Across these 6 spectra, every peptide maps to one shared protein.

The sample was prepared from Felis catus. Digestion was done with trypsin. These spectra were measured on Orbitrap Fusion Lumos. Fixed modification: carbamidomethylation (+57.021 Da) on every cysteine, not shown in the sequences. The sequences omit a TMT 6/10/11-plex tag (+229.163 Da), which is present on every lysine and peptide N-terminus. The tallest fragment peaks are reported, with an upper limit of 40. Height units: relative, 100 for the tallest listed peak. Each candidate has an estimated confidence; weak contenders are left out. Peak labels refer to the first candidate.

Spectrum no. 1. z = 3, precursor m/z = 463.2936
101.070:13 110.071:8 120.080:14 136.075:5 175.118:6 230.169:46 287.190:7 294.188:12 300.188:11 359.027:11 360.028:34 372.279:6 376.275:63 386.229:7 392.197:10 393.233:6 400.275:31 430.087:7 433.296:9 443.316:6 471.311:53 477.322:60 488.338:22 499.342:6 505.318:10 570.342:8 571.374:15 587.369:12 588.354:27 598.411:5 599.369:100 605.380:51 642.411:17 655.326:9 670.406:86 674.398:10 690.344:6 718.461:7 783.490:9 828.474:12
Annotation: 376.275 [y1] | 477.322 [y2] | 605.380 [y3] | 718.461 [y4] | 287.190 [b1] | 400.275 [b2] | 471.311 [b3] | 599.369 [b4] | 670.406 [b5] | 783.490 [b6] | 587.369 [y3-H2O] | 588.354 [y3-NH3] | 294.188 [y3-H2O²⁺] | 372.279 [a2] | 443.316 [a3] | 571.374 [a4] | 642.411 [a5] | 101.070 [imm Q] | 230.169 [whole tag]
Proposed sequence: GLAQALQTK
Confidence: very strong, 99%

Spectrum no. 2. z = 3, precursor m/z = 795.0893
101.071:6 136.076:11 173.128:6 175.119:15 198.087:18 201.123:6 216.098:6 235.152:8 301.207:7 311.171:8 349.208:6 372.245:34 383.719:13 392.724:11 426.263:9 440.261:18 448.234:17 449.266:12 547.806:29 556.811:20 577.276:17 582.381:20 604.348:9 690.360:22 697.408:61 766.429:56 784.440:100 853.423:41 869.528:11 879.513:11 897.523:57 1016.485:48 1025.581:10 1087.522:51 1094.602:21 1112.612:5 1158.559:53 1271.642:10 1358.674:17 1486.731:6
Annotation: 175.119 [y1] | 448.234 [y3] | 577.276 [y4] | 690.360 [y5] | 853.423 [y6] | 1016.485 [y7] | 1087.522 [y8] | 1158.559 [y9] | 1271.642 [y10] | 1358.674 [y11] | 1486.731 [y12] | 301.207 [b1] | 372.245 [b2] | 582.381 [b4] | 697.408 [b5] | 784.440 [b6] | 897.523 [b7] | 1025.581 [b8] | 1112.612 [b9] | 766.429 [b6-H2O] | 879.513 [b7-H2O] | 1094.602 [b9-H2O] | 869.528 [a7] | 173.128 [int SI-CO] | 198.087 [int QS-H2O] | 201.123 [int SI] | 216.098 [int QS] | 101.071 [imm Q] | 136.076 [imm Y]
Proposed sequence: AAPLDSIQSLAAYYIECIR
Confidence: very strong, 99%

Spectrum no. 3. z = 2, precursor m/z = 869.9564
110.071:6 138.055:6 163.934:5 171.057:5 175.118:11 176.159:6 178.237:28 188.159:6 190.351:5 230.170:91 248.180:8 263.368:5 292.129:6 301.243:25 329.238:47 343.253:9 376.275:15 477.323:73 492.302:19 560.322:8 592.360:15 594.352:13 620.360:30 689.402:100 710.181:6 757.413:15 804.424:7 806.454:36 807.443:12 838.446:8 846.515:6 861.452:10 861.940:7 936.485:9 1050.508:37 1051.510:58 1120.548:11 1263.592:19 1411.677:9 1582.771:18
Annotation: 376.275 [y1] | 477.323 [y2] | 689.402 [y4] | 804.424 [y5] | 329.238 [b1] | 492.302 [b2] | 620.360 [b3] | 1050.508 [b6] | 301.243 [a1] | 292.129 [int YQ] | 230.170 [whole tag]
Proposed sequence: VYQWEDPDTK
Confidence: very strong, 99%

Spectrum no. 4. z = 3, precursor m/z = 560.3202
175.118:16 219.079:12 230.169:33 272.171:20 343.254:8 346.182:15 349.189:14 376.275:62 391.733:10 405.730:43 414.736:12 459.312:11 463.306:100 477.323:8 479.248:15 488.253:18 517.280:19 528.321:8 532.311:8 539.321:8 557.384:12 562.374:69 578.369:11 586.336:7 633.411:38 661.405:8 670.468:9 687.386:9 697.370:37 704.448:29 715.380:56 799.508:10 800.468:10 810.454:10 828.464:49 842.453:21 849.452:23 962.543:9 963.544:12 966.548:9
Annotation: 376.275 [y1] | 463.306 [y2] | 562.374 [y3] | 633.411 [y4] | 704.448 [y5] | 517.280 [b3] | 715.380 [b5] | 828.464 [b6] | 697.370 [b5-H2O] | 810.454 [b6-H2O] | 687.386 [a5] | 800.468 [a6] | 219.079 [int M[Oxidation]A] | 230.169 [whole tag]
Proposed sequence: ETGPTLM[Oxidation]AAVSK
Confidence: very strong, 99%

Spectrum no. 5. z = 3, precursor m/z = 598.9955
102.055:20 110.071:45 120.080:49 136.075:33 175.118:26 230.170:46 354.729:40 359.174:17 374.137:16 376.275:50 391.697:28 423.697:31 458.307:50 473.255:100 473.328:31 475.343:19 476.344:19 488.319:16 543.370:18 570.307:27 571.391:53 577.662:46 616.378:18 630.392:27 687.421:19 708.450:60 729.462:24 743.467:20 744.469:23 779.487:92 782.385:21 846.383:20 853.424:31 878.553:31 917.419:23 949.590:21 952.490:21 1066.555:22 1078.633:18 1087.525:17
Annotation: 175.118 [y1] | 458.307 [y4] | 571.391 [y5] | 708.450 [y6] | 354.729 [y6²⁺] | 779.487 [y7] | 878.553 [y8] | 949.590 [y9] | 1078.633 [y10] | 473.255 [b2] | 570.307 [b3] | 846.383 [b5] | 917.419 [b6] | 1087.525 [b8] | 782.385 [b5-CH4SO] | 853.424 [b6-CH4SO] | 952.490 [b7-CH4SO] | 577.662 [prec-CH4SO³⁺] | 374.137 [int PM[Oxidation]E] | 102.055 [imm E] | 110.071 [imm H] | 230.170 [whole tag]
Proposed sequence: QDPM[Oxidation]EAVAHILGIR
Confidence: very strong, 99%
Apparently also in the isolation window: LSISGTYDLQTVLR (3+, m/z 599.01): 488.319 [y4] | 543.370 [b3] | 616.378 [y5] | 687.421 [b5] | 729.462 [y6] | 1066.555 [b8]

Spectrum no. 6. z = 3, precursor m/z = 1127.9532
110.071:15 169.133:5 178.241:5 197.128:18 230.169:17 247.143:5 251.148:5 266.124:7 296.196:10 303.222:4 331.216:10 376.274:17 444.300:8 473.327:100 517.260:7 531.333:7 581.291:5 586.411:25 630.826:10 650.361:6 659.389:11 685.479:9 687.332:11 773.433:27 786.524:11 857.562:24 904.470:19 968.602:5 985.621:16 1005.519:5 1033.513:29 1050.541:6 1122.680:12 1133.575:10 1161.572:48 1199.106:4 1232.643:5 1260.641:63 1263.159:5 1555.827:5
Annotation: 376.274 [y1] | 473.327 [y2] | 586.411 [y3] | 685.479 [y4] | 786.524 [y5] | 857.562 [y6] | 985.621 [y7] | 1122.680 [y8] | 331.216 [b1] | 444.300 [b2] | 531.333 [b3] | 659.389 [b4] | 773.433 [b5] | 904.470 [b6] | 1033.513 [b7] | 1161.572 [b8] | 1260.641 [b9] | 1555.827 [b12] | 1199.106 [b19²⁺] | 968.602 [y7-NH3] | 303.222 [a1] | 1005.519 [a7] | 1133.575 [a8] | 1232.643 [a9] | 169.133 [int VP-CO] | 197.128 [int VP] | 247.143 [int VF] | 251.148 [int LH] | 266.124 [int HQ] | 296.196 [int VPV] | 687.332 [int PVVFED] | 110.071 [imm H] | 230.169 [whole tag]
Proposed sequence: TLSQNMEQVPVVFEDVTLHQATVLPK
Confidence: very strong, 99%

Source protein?
Fatty acid synthase (FASN, A0ABI7YDG3).